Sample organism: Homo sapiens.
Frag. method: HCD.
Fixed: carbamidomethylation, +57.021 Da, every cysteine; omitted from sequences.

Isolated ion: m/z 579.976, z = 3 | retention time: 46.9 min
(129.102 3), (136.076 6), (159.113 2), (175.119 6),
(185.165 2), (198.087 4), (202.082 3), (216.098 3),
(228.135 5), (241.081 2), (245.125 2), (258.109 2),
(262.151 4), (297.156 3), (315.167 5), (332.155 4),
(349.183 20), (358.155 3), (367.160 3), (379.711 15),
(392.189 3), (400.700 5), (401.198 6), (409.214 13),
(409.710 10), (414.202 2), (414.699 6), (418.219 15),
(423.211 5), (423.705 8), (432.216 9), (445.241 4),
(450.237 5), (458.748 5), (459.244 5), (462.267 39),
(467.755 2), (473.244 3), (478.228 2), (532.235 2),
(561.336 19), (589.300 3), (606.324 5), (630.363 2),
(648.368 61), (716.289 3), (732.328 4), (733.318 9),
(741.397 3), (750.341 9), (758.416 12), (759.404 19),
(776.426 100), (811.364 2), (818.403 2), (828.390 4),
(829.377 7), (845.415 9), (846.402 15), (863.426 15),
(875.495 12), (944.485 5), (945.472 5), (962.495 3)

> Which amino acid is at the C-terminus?
Arginine, written R.

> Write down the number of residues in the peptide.
Its length is 15 residues.

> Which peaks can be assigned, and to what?
175.119 is y1 +R, 262.151 is y2 +S, 349.183 is y3 +S, 462.267 is y4 +L, 561.336 is y5 +V, 648.368 is y6 +S, 776.426 is y7 +Q, 875.495 is y8 +V, 258.109 is b2 +QE, 750.341 is b6, 863.426 is b7 +L, 432.216 is b7²⁺, 962.495 is b8 +V, 589.300 is b10²⁺ +QS, 245.125 is y2-NH3, 332.155 is y3-NH3, 445.241 is y4-NH3, 630.363 is y6-H2O, 758.416 is y7-H2O, 759.404 is y7-NH3, 379.711 is y7-H2O²⁺, 241.081 is b2-NH3, 532.235 is b4-NH3, 732.328 is b6-H2O, 733.318 is b6-NH3, 367.160 is b6-NH3²⁺, 845.415 is b7-H2O, 846.402 is b7-NH3, 423.211 is b7-H2O²⁺, 423.705 is b7-NH3²⁺, 944.485 is b8-H2O, 945.472 is b8-NH3, 198.087 is int. QS-H2O, 202.082 is int. SN, 216.098 is int. QS, 228.135 is int. NL, 297.156 is int. SNL-H2O, 315.167 is int. SNL, 478.228 is int. YSNL, 136.076 is imm(Y)

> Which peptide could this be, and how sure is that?
QEKYSNLVQSVLSSR [99%]

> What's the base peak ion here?
That's y7 at m/z 776.426, in other words the last 7 residues (QSVLSSR), charge 1+.

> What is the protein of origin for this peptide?
Mitochondrial genome maintenance exonuclease 1 (MGME1, Q9BQP7), residues 49 to 63.

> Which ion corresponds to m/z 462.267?
The signal at m/z 462.267 corresponds to y4, namely the last 4 residues (LSSR), charge 1+.